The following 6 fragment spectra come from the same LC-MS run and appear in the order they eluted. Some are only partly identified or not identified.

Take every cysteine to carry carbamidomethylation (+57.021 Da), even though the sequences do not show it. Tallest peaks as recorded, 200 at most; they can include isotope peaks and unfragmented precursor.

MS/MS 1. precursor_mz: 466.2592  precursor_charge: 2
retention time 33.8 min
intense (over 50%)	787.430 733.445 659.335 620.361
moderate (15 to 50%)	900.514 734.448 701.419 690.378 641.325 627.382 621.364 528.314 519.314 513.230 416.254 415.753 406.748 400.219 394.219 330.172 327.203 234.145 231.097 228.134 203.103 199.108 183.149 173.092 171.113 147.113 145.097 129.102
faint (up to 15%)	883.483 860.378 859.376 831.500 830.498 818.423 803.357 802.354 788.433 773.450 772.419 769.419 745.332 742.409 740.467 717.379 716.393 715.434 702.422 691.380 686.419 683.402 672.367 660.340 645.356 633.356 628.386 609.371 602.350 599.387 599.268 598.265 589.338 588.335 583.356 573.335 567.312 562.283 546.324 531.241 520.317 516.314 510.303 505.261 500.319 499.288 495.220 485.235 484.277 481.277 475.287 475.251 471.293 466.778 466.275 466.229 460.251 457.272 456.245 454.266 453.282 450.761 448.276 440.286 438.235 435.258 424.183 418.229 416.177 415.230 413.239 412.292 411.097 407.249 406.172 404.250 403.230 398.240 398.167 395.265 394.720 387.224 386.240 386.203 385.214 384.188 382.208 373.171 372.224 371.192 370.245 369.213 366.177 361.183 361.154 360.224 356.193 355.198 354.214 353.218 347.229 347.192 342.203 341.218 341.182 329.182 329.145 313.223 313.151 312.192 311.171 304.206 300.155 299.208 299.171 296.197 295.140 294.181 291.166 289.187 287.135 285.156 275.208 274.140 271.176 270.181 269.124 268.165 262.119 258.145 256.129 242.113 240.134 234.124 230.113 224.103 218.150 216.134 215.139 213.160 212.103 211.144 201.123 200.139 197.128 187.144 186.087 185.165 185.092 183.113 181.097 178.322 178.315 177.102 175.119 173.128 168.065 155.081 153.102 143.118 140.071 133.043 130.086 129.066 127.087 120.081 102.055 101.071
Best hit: TELLDAAAK
How sure: 0.90
Mods: none | Precursor mass error: +1.8 ppm | Matched intensity: 10% | Order not shown by the fragments: T1-E2
Peak assignments: 102.055 (immonium E); 129.102 (y1-18); 130.086 (y1-17); 147.113 (y1); 200.139 (y2-18); 201.123 (y2-17); 203.103 (a2); 218.150 (y2); 231.097 (b2); 271.176 (y3-18); 289.187 (y3); 360.224 (y4); 475.251 (y5); 588.335 (y6); 589.338 (y6+i); 683.402 (y7-18); 701.419 (y7); 702.422 (y7+i)
Further peaks fit a co-eluting peptide: AGGFCFGSK, charge 2, m/z 465.71; its peaks: 129.066 (b2); 186.087 (b3); 234.145 (y2); 291.166 (y3); 438.235 (y4); 598.265 (y5); 745.332 (y6); 802.354 (y7); 859.376 (y8)

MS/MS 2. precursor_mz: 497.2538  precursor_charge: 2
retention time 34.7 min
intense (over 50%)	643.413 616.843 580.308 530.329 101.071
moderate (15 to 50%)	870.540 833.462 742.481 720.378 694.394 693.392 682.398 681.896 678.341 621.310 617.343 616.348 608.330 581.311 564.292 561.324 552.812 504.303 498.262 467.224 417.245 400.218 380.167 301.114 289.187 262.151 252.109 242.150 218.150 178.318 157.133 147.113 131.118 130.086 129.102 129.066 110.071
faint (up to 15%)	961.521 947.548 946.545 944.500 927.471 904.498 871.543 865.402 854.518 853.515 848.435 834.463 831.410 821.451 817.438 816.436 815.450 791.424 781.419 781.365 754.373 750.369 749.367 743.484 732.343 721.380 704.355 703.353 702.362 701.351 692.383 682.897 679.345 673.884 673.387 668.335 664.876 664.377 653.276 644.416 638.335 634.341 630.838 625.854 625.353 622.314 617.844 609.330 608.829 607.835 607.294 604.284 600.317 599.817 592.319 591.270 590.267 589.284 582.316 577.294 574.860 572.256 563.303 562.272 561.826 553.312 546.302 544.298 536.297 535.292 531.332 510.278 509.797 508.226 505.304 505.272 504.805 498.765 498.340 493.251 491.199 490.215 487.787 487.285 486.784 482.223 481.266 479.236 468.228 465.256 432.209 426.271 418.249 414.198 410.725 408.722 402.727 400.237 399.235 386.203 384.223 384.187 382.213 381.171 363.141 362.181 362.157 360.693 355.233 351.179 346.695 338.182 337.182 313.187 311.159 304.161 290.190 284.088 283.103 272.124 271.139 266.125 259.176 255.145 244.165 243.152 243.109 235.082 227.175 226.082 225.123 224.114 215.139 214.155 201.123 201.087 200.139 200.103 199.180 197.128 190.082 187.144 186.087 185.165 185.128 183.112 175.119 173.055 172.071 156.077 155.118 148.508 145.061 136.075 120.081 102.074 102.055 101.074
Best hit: DGQIIYER
How sure: 0.50
Alternative assignments: DGQLIYER (prob. 0.20); DGQLLYER (prob. 0.20)
The I/L forms fit the peaks equally well.
Peak assignments (first sequence): 101.071 (immonium Q); 102.055 (immonium E); 102.074 (immonium Q+i); 136.075 (immonium Y); 145.061 (a2); 173.055 (b2); 175.119 (y1); 283.103 (b3-18); 284.088 (b3-17); 301.114 (b3); 304.161 (y2); 386.203 (a4); 414.198 (b4); 467.224 (y3); 468.228 (y3+i); 580.308 (y4); 581.311 (y4+i); 582.316 (y4+2i); 693.392 (y5); 694.394 (y5+i); 821.451 (y6)
Further peaks fit a co-eluting peptide: GALQNHQVLIQAAK, charge 3, m/z 497.62; its peaks: 129.066 (b2); 147.113 (y1); 218.150 (y2); 242.150 (b3); 289.187 (y3); 417.245 (y4); 530.329 (y5); 621.310 (b6); 643.413 (y6); 742.481 (y7); 749.367 (b7); 848.435 (b8); 870.540 (y8); 961.521 (b9)

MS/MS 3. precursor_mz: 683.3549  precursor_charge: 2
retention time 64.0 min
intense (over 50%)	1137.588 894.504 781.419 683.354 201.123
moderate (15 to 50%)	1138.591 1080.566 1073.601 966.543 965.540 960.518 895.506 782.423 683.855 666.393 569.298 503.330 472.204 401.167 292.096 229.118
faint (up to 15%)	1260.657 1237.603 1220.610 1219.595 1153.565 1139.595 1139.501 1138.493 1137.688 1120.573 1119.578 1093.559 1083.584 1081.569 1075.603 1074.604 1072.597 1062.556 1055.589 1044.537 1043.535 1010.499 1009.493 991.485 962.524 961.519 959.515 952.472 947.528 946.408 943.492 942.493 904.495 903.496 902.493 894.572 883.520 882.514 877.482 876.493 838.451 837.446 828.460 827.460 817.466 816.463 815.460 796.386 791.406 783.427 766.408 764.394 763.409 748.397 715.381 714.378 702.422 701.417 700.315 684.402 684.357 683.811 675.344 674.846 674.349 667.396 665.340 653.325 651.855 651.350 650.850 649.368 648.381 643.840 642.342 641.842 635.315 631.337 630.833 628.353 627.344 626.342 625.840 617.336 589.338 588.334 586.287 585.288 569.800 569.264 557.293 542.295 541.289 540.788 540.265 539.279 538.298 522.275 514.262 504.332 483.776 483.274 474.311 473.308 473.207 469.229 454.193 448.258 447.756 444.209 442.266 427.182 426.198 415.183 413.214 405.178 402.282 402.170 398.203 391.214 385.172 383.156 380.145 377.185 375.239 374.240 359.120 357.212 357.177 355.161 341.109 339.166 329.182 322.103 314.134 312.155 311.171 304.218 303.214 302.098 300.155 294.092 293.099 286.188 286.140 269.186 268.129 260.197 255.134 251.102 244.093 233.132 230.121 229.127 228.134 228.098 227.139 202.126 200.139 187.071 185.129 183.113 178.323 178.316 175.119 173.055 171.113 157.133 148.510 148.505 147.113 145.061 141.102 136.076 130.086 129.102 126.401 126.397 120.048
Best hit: DLGDAIDYTVRK
How sure: 0.99
Mods: none | Precursor mass error: +1.2 ppm | Matched intensity: 73% | Order not shown by the fragments: none
Peak assignments: 129.102 (y1-18); 130.086 (y1-17); 136.076 (immonium Y); 145.061 (int. GD-28); 147.113 (y1); 157.133 (int. AI-28); 171.113 (int. LG); 173.055 (int. GD); 185.129 (int. AI); 187.071 (int. DA); 201.123 (a2); 202.126 (a2+i); 229.118 (b2); 230.121 (b2+i); 244.093 (int. GDA); 268.129 (b3-18); 286.140 (b3); 286.188 (y2-17); 300.155 (int. DAI); 303.214 (y2); 304.218 (y2+i); 357.177 (int. LGDA); 380.145 (int. DYT); 383.156 (b4-18); 391.214 (y6^2); 401.167 (b4); 402.170 (b4+i); 402.282 (y3); 415.183 (int. DAID); 444.209 (a5); 447.756 (y7^2); 448.258 (y7^2+i); 454.193 (b5-18); 472.204 (b5); 473.207 (b5+i); 483.274 (y8^2); 483.776 (y8^2+i); 503.330 (y4); 504.332 (y4+i); 540.788 (y9^2); 541.289 (y9^2+i); 557.293 (a6); 569.298 (y10^2); 569.800 (y10^2+i); 585.288 (b6); 586.287 (b6+i); 625.840 (y11^2); 626.342 (y11^2+i); 648.381 (y5-18); 649.368 (y5-17); 666.393 (y5); 667.396 (y5+i); 674.349 (p-18^2); 674.846 (p-17^2); 675.344 (p-17^2+i); 683.354 (p^2); 683.855 (p^2+i); 684.357 (p^2+2i); 700.315 (b7); 763.409 (y6-18); 764.394 (y6-17); 781.419 (y6); 782.423 (y6+i); 783.427 (y6+2i); 876.493 (y7-18); 877.482 (y7-17); 894.504 (y7); 895.506 (y7+i); 946.408 (b9-18); 947.528 (y8-18); 965.540 (y8); 966.543 (y8+i); 1062.556 (y9-18); 1080.566 (y9); 1081.569 (y9+i); 1119.578 (y10-18); 1120.573 (y10-18+i); 1137.588 (y10); 1138.591 (y10+i); 1139.595 (y10+2i); 1219.595 (b11)

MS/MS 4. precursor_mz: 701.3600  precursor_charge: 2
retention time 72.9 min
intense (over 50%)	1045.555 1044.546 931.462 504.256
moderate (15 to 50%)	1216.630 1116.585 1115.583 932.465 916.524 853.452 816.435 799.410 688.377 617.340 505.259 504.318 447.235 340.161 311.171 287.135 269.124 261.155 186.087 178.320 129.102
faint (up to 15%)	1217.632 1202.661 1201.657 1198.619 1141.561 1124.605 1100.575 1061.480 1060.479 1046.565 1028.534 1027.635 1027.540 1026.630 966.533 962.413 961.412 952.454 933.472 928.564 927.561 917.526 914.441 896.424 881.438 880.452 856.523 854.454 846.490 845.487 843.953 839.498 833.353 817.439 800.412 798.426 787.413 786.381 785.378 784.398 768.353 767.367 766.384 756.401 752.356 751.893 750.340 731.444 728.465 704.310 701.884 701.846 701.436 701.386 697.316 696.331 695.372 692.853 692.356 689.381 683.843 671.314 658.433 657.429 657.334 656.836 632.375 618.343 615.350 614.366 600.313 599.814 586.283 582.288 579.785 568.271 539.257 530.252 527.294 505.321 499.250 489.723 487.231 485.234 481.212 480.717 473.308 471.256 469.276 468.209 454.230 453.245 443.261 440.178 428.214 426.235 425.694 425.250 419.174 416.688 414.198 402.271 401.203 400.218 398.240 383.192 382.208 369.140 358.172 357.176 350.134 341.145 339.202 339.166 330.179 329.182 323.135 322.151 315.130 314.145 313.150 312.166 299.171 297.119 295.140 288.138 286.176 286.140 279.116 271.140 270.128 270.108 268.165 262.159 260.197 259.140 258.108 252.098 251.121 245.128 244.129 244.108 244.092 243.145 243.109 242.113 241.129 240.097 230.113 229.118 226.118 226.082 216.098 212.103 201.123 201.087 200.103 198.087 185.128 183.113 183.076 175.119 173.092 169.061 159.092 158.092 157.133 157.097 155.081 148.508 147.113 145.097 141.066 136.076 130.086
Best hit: ANTALDQAIGWNK
How sure: 0.99
Mods: none | Precursor mass error: +0.4 ppm | Matched intensity: 66% | Order not shown by the fragments: A1-N2
Peak assignments: 129.102 (y1-18); 130.086 (y1-17); 145.097 (int. TA-28); 147.113 (y1); 155.081 (int. TA-18); 157.133 (int. AL-28); 158.092 (a2); 159.092 (immonium W); 169.061 (b2-17); 173.092 (int. TA); 185.128 (int. AL); 186.087 (b2); 198.087 (int. NT-18); 200.103 (int. QA); 201.123 (int. LD-28); 216.098 (int. NT); 229.118 (int. LD); 243.145 (y2-18); 244.092 (int. DQ); 244.108 (int. GW); 244.129 (y2-17); 259.140 (a3); 261.155 (y2); 262.159 (y2+i); 268.165 (int. TAL-18); 269.124 (b3-18); 270.108 (b3-17); 270.128 (b3-18+i); 286.176 (int. TAL); 287.135 (b3); 288.138 (b3+i); 315.130 (int. DQA); 330.179 (a4); 340.161 (b4-18); 341.145 (b4-17); 357.176 (int. LDQ); 358.172 (b4); 400.218 (int. NTAL); 401.203 (int. TALD); 428.214 (int. ALDQ); 443.261 (a5); 447.235 (y3); 453.245 (b5-18); 454.230 (b5-17); 471.256 (b5); 487.231 (y4-17); 504.256 (y4); 505.259 (y4+i); 568.271 (b6-18); 586.283 (b6); 599.814 (y11-18^2); 600.313 (y11-18^2+i); 617.340 (y5); 618.343 (y5+i); 656.836 (y12-18^2); 657.334 (y12-18^2+i); 688.377 (y6); 689.381 (y6+i); 692.356 (p-18^2); 692.853 (p-18^2+i); 696.331 (b7-18); 697.316 (b7-17); 767.367 (b8-18); 768.353 (b8-17); 785.378 (b8); 786.381 (b8+i); 799.410 (y7-17); 800.412 (y7-17+i); 816.435 (y7); 817.439 (y7+i); 880.452 (b9-18); 881.438 (b9-17); 914.441 (y8-17); 931.462 (y8); 932.465 (y8+i); 933.472 (y8+2i); 1044.546 (y9); 1045.555 (y9+i); 1046.565 (y9+2i); 1115.583 (y10); 1116.585 (y10+i); 1141.561 (b11); 1198.619 (y11-18); 1216.630 (y11); 1217.632 (y11+i)

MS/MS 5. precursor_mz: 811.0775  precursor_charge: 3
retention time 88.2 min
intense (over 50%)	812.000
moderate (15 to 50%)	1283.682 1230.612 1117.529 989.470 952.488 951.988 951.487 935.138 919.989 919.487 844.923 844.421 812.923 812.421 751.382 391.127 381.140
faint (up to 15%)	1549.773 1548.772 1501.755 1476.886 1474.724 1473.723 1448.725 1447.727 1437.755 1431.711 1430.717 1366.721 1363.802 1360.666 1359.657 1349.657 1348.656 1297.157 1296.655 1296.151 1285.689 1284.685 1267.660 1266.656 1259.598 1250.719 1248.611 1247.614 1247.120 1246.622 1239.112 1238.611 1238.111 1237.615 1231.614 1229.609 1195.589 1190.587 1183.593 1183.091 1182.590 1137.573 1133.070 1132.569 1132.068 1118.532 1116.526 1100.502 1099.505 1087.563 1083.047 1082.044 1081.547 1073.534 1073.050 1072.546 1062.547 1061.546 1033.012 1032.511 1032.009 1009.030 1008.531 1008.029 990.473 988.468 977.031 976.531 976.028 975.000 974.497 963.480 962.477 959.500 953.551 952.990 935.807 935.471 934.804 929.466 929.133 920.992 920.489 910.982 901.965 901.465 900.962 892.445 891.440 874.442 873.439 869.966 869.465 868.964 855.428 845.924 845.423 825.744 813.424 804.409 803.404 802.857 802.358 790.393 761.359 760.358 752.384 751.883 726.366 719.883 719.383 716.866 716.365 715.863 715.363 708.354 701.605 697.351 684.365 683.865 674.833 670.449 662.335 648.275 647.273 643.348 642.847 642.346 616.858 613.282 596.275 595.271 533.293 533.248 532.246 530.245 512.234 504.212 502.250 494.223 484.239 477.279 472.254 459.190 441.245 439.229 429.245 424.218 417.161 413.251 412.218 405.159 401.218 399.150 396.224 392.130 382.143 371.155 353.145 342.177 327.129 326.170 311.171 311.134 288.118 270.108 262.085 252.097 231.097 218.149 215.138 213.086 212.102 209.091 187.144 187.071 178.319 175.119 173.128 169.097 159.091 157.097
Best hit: EGTEITLWAM[+15.9949]PVQRPYNPNAK
How sure: 0.99
Mods: oxidation on M10 | Precursor mass error: +4.3 ppm | Matched intensity: 45% | Order not shown by the fragments: E1-G2, P11-V12, P15-N17, P18-N19, A20-K21
Peak assignments: 159.091 (immonium W); 187.071 (b2); 218.149 (y2); 270.108 (b3-18); 288.118 (b3); 399.150 (b4-18); 401.218 (int. TLW); 405.159 (int. WAM[+15.9949]); 412.218 (y4-17); 417.161 (b4); 429.245 (y4); 472.254 (int. TLWA); 502.250 (a5); 512.234 (b5-18); 530.245 (b5); 613.282 (b6-18); 642.346 (y11^2); 642.847 (y11^2+i); 643.348 (y11^2+2i); 683.865 (y12-64^2); 684.365 (y12-64^2+i); 715.863 (y12^2); 716.365 (y12^2+i); 716.866 (y12^2+2i); 719.383 (y13-64^2); 719.883 (y13-64^2+i); 726.366 (b7-18); 751.382 (y13^2); 751.883 (y13^2+i); 752.384 (y13^2+2i); 803.404 (y7); 804.409 (y7+i); 812.421 (y14-64^2); 812.923 (y14-64^2+i); 813.424 (y14-64^2+2i); 844.421 (y14^2); 844.923 (y14^2+i); 845.423 (y14^2+2i); 845.924 (y14^2+3i); 868.964 (y15-64^2); 869.465 (y15-64^2+i); 869.966 (y15-64^2+2i); 900.962 (y15^2); 901.465 (y15^2+i); 901.965 (y15^2+2i); 919.487 (y16-64^2); 919.989 (y16-64^2+i); 920.489 (y16-64^2+2i); 920.992 (y16-64^2+3i); 951.487 (y16^2); 951.988 (y16^2+i); 952.488 (y16^2+2i); 952.990 (y16^2+3i); 959.500 (y8); 976.028 (y17-64^2); 976.531 (y17-64^2+i); 977.031 (y17-64^2+2i); 1008.029 (y17^2); 1008.531 (y17^2+i); 1009.030 (y17^2+2i); 1072.546 (y18^2); 1073.050 (y18^2+i); 1087.563 (y9); 1266.656 (y11-17); 1267.660 (y11-17+i); 1283.682 (y11); 1284.685 (y11+i); 1285.689 (y11+2i); 1366.721 (y12-64); 1430.717 (y12); 1431.711 (y12+i); 1437.755 (y13-64); 1501.755 (y13)
Further peaks fit a co-eluting peptide: VGLGNPNVQTTVDGDKVTVTGEVATQEEKEK, charge 4, m/z 811.41; its peaks: 157.097 (b2); 441.245 (b5); 533.293 (y4); 662.335 (y5); 790.393 (y6); 891.440 (y7); 962.477 (y8); 1061.546 (y9); 1190.587 (y10); 1247.614 (y11); 1348.656 (y12); 1447.727 (y13); 1548.772 (y14)

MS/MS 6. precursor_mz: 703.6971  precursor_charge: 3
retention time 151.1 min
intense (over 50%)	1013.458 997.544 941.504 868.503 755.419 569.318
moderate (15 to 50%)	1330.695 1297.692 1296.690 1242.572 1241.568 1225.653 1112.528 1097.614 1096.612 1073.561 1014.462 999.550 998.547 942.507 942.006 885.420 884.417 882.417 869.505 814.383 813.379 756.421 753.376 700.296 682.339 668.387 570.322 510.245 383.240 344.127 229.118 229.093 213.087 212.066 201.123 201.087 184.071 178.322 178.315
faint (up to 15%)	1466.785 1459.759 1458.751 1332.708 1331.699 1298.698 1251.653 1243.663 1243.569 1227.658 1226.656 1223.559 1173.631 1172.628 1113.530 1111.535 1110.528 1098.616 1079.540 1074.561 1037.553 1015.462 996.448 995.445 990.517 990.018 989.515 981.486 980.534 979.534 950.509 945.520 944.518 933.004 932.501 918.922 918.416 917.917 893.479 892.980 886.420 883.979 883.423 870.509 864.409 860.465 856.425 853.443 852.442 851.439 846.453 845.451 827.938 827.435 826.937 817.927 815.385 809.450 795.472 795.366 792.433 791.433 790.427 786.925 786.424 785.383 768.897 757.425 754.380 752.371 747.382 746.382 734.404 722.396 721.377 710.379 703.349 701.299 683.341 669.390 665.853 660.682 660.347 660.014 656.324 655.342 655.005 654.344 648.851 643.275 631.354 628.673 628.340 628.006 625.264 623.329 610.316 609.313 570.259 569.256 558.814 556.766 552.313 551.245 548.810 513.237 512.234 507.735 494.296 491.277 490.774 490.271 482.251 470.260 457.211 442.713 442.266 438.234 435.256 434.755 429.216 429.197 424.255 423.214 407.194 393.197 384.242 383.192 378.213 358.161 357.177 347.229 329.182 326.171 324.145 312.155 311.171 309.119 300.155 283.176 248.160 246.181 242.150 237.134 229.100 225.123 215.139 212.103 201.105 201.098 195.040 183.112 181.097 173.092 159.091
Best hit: MPDIGEGIAEVELSVWHVK
How sure: 0.99
Mods: none | Precursor mass error: +3.9 ppm | Matched intensity: 64% | Order not shown by the fragments: G5-E6, V18-K19
Peak assignments: 159.091 (immonium W); 173.092 (int. AE-28); 183.112 (int. LS-18); 201.087 (int. AE); 201.105 (a2); 201.123 (int. LS); 213.087 (int. PD); 229.100 (b2); 229.118 (int. DI); 237.134 (int. HV); 242.150 (int. GIA); 246.181 (y2); 300.155 (int. IGE); 324.145 (int. WH); 326.171 (int. PDI); 344.127 (b3); 357.177 (int. IGEG); 358.161 (int. EVE); 378.213 (y6^2); 383.192 (int. PDIG); 383.240 (y3); 384.242 (y3+i); 423.214 (int. VWH); 429.197 (int. AEVE); 429.216 (a4); 434.755 (y7^2); 435.256 (y7^2+i); 457.211 (b4); 490.271 (y8-18^2); 490.774 (y8-18^2+i); 491.277 (y8-18^2+2i); 510.245 (int. SVWH); 512.234 (int. PDIGE); 513.237 (int. PDIGE+i); 548.810 (y9^2); 569.256 (int. PDIGEG); 569.318 (y4); 570.259 (int. PDIGEG+i); 570.322 (y4+i); 625.264 (b6-18); 643.275 (b6); 648.851 (y11^2); 660.014 (y18^3); 660.347 (y18^3+i); 660.682 (y18^3+2i); 668.387 (y5); 669.390 (y5+i); 700.296 (b7); 701.299 (b7+i); 755.419 (y6); 756.421 (y6+i); 757.425 (y6+2i); 785.383 (a8); 795.366 (b8-18); 813.379 (b8); 814.383 (b8+i); 815.385 (b8+2i); 817.927 (y15-18^2); 826.937 (y15^2); 827.435 (y15^2+i); 827.938 (y15^2+2i); 856.425 (a9); 868.503 (y7); 869.505 (y7+i); 870.509 (y7+2i); 884.417 (b9); 885.420 (b9+i); 886.420 (b9+2i); 979.534 (y8-18); 980.534 (y8-18+i); 989.515 (y18^2); 990.018 (y18^2+i); 990.517 (y18^2+2i); 995.445 (b10-18); 996.448 (b10-18+i); 997.544 (y8); 998.547 (y8+i); 999.550 (y8+2i); 1013.458 (b10); 1014.462 (b10+i); 1015.462 (b10+2i); 1096.612 (y9); 1097.614 (y9+i); 1098.616 (y9+2i); 1112.528 (b11); 1113.530 (b11+i); 1223.559 (b12-18); 1225.653 (y10); 1226.656 (y10+i); 1227.658 (y10+2i); 1241.568 (b12); 1242.572 (b12+i); 1243.569 (b12+2i); 1296.690 (y11); 1297.692 (y11+i); 1298.698 (y11+2i); 1466.785 (y13)
Further peaks fit a co-eluting peptide: NNPGGVLQSAVEVVDHFVTK, charge 3, m/z 704.03; its peaks: 229.093 (b2); 248.160 (y2); 347.229 (y3); 494.296 (y4); 631.354 (y5); 746.382 (y6); 845.451 (y7); 944.518 (y8); 1073.561 (y9); 1172.628 (y10); 1243.663 (y11); 1330.695 (y12); 1458.751 (y13)

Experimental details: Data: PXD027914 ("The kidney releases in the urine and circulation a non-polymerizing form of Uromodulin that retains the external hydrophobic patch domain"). Enzymatic digestion was performed using trypsin. Fragmentation used: HCD.